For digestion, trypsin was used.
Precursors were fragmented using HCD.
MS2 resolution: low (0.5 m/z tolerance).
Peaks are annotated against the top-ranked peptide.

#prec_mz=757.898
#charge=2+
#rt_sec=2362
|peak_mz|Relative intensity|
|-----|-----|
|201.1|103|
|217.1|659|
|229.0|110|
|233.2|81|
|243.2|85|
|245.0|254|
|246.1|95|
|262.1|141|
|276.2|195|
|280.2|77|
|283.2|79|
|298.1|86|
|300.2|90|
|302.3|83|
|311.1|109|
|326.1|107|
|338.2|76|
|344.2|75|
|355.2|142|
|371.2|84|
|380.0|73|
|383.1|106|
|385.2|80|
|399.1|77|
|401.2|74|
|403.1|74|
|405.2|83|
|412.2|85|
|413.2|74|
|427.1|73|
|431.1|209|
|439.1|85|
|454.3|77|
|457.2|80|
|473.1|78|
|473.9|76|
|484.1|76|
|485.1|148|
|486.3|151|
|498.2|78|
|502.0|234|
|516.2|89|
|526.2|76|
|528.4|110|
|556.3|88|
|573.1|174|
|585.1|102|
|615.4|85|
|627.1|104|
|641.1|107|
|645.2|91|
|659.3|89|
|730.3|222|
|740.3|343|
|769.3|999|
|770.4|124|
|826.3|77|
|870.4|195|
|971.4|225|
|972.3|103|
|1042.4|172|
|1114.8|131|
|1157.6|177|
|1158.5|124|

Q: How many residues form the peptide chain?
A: Residue count: 14.

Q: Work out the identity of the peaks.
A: y2 +TR (276.2), y3 +E (405.2), y4 +P (502.0), y5 +A (573.1), y7 +PV (769.3), y7²⁺ (385.2), y8 +T (870.4), y9 +T (971.4), y9²⁺ (486.3), y10 +A (1042.4), y11 +D (1157.6), b2 +MI (245.0), b4 +LD (473.1), b6 +AT (645.2), y4-H2O (484.1), y4-NH3 (485.1), b5-H2O (526.2), b8-NH3 (826.3), a2 (217.1), a5 (516.2), b6-H2O or y12-H2O²⁺ (627.1), y7 13C (770.4), y9 13C (972.3), y11 13C (1158.5)

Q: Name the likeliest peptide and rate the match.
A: MILDATTPVAPETR
P(correct): 99%
Next best: none